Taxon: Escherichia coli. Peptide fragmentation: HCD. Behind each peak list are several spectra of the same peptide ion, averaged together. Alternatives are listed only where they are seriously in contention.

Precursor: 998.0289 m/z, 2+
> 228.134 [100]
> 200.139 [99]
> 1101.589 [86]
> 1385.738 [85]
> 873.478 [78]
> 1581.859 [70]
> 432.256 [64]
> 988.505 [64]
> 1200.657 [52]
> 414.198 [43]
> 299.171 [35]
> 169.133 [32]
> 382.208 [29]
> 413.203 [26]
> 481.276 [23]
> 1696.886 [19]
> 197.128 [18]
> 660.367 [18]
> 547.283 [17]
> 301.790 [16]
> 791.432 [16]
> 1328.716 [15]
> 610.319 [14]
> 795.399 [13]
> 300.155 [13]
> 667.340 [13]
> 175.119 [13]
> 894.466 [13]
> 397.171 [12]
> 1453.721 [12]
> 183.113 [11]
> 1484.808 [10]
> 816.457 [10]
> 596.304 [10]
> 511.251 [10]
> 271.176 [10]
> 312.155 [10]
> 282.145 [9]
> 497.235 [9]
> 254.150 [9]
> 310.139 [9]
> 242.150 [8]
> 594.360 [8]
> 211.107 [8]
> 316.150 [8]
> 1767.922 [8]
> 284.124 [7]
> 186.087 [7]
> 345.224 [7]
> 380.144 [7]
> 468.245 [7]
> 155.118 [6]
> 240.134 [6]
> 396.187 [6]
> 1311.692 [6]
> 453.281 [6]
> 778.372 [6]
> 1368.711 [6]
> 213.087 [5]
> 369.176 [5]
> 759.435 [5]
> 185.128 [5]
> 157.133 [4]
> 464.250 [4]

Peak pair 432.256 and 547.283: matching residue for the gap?
Delta = 115.027; match: aspartate (D) (residue mass 115.027).

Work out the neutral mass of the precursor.
(m/z − 1.00728) × 2 = 1994.043 Da.

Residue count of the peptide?
The peptide is 20 residues long.

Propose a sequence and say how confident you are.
{"NLADPVGQVIDGGVLDSGLR": 0.99}

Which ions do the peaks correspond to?
y1+ (175.119); y3+ (345.224); y4+ (432.256); y5+ (547.283); y6+ (660.367); y7+ (759.435); y8+ (816.457); y9+ (873.478); y10+ (988.505); y11+ (1101.589); y12+ (1200.657); y13+ (1328.716); y14+ (1385.738); y15+ (1484.808); y16+ (1581.859); y16++ (791.432); y17+ (1696.886); y18+ (1767.922); b2+ (228.134); b3+ (299.171); b4+ (414.198); b5+ (511.251); b6+ (610.319); b7+ (667.340); b8+ (795.399); b9+ (894.466); y13-NH3+ (1311.692); y14-NH3+ (1368.711); b2-NH3+ (211.107); b3-NH3+ (282.145); b4-H2O+ (396.187); b4-NH3+ (397.171); b8-NH3+ (778.372); a2+ (200.139); a3+ (271.176); int LA-CO (157.133); int PV-CO (169.133); int LA (185.128); int GQ (186.087); int PV (197.128); int DP (213.087); int PVG (254.150); int ADP (284.124); int LAD (300.155); int DPV (312.155); int LDS (316.150); int DPVG (369.176); int PVGQ (382.208); int PVGQV (481.276); int PVGQVI (594.360)

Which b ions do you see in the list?
b2, b3, b4, b5, b6, b7, b8 and b9.

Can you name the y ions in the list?
y1, y3, y4, y5, y6, y7, y8, y9, y10, y11, y12, y13, y14, y15, y16, y17 and y18.

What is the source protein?
Gamma-glutamyl phosphate reductase (proA, P07004), residues 85 to 104.